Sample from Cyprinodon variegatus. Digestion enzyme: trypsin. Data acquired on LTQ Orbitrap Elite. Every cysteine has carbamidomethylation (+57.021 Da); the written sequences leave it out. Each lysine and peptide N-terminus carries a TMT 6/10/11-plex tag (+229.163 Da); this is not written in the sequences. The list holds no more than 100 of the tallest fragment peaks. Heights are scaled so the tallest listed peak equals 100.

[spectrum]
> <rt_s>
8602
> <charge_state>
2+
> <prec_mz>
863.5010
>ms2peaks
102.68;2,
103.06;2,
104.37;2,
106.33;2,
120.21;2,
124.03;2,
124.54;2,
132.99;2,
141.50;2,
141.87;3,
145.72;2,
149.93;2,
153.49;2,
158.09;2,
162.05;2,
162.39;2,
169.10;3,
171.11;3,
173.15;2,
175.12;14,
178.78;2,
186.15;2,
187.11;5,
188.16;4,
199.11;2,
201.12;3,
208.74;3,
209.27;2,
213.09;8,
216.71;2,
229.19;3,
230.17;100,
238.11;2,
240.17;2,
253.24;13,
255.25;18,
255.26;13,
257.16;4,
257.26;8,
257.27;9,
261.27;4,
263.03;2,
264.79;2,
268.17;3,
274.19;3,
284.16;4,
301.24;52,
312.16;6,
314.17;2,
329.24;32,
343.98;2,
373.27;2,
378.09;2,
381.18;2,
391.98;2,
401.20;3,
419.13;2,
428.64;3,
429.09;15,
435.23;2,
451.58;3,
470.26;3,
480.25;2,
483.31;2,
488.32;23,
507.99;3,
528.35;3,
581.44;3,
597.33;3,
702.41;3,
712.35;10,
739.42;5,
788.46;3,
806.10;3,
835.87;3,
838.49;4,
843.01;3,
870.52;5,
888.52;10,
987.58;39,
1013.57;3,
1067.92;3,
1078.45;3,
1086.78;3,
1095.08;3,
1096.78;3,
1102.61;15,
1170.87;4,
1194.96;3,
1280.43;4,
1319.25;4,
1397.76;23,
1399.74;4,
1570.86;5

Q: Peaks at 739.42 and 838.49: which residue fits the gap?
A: Measured gap 99.07 versus residue mass 99.07: a match to valine (V).

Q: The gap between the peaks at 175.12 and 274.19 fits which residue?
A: The residue matching the gap of 99.07 is valine (V), residue mass 99.07.

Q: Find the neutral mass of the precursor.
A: 1724.987 Da, obtained as 2 × (m/z − 1.00728).

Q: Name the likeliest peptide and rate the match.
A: VPTPN[Deamidated]VSVVDLTVR (confident)

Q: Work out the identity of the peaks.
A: 158.09: y1-NH3+, 175.12: y1+, 230.17: intact tag, 257.16: y2-NH3+, 274.19: y2+, 301.24: a1+, 312.16: internal-PN[Deamidated]V, 314.17: internal-VVD, 329.24: b1+, 401.20: internal-N[Deamidated]VSV, 488.32: y4+, 702.41: y6+, 739.42: b5+, 838.49: b6+, 888.52: y8+, 987.58: y9+, 1102.61: y10+, 1397.76: y13+

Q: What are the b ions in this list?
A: b1, b5 and b6.

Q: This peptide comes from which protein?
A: Glyceraldehyde-3-phosphate dehydrogenase (A0A3Q2GAE6), residues 234 to 247 (not unique: other genes encoding it, 1).

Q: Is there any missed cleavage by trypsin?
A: Missed sites: 0.

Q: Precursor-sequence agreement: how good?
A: That is an error of -0.1 ppm, since the calculated m/z is 863.5010.